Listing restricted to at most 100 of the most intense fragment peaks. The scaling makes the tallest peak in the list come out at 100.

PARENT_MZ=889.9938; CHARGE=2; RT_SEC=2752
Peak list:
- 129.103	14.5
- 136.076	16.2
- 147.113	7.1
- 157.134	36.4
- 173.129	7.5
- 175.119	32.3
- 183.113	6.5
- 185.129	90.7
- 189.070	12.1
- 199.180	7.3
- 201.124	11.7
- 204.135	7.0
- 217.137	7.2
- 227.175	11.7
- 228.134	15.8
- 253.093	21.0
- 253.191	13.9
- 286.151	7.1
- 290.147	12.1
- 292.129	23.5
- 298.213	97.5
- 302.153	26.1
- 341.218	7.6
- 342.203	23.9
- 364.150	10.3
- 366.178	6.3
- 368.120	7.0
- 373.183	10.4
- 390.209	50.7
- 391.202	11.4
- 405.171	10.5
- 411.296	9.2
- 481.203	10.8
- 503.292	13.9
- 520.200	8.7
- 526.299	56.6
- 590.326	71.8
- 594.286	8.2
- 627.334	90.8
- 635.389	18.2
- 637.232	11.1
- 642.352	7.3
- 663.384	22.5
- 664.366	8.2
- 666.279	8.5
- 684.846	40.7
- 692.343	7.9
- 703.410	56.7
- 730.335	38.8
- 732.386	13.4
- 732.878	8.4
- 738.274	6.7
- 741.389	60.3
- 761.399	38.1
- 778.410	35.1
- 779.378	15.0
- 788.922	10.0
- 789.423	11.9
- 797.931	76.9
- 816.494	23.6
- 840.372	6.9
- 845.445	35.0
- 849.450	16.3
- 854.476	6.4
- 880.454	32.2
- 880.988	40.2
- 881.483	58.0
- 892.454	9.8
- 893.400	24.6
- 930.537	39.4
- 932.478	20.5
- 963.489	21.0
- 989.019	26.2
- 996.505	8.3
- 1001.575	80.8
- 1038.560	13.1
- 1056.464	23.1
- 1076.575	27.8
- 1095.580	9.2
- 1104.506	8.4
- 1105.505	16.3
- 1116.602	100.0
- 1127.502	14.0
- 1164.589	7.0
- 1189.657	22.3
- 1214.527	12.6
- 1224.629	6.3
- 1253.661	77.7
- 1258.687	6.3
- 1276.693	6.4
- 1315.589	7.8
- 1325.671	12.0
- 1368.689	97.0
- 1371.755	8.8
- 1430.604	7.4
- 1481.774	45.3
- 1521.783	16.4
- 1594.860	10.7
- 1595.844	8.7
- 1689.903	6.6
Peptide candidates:
  AIILDHDANIISISQR: almost certain
Modified residues: none
Theoretical neutral mass: 1777.9686 Da
Mass error: +2.5 ppm
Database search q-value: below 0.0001
Protein match: Glycerol kinase (glpK, Q7MYB6)
Location: 19-34
Observed mass: 1777.973 Da
Order taken from the database: S14-Q15
Ions assigned:
175.119 y1
390.209 y3
503.292 y4
590.326 y5
703.410 y6
816.494 y7
930.537 y8
1001.575 y9
1116.602 y10
1253.661 y11
627.334 y11^2
1368.689 y12
684.846 y12^2
1481.774 y13
741.389 y13^2
1594.860 y14
797.931 y14^2
854.476 y15^2
185.129 b2
298.213 b3
411.296 b4
663.384 b6
778.410 b7
849.450 b8
963.489 b9
1076.575 b10
1189.657 b11
1276.693 b12
286.151 y2-17
373.183 y3-17
732.386 y13-18^2
732.878 y13-17^2
788.922 y14-18^2
789.423 y14-17^2
1258.687 b12-18
1371.755 b13-18
157.134 a2
635.389 a6
880.988 prec-18^2
881.483 prec-17^2
173.129 internal IS-28
183.113 internal IS-18
199.180 internal II-28
201.124 internal IS
227.175 internal II
228.134 internal NI
253.093 internal DH
341.218 internal NII
342.203 internal ILD
366.178 internal LDH
368.120 internal DHD
481.203 internal LDHD
1595.844 y14 isotope
Apparently also in the isolation window: MGIYQVLSSPAPVTESKPEQPPQGK/3 at m/z 890.13, with y1 147.113, b2 189.070, y2 204.135, b3 302.153, y5 526.299, b6 692.343, y8 880.454, b8 892.454, y10 1095.580, y11 1224.629, y12 1325.671, y14 1521.783, y16 1689.903

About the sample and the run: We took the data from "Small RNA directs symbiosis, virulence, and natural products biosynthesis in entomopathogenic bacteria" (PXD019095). organism=Photorhabdus laumondii. The proteins underwent trypsin digestion. The experiment used Q Exactive as its mass spectrometer.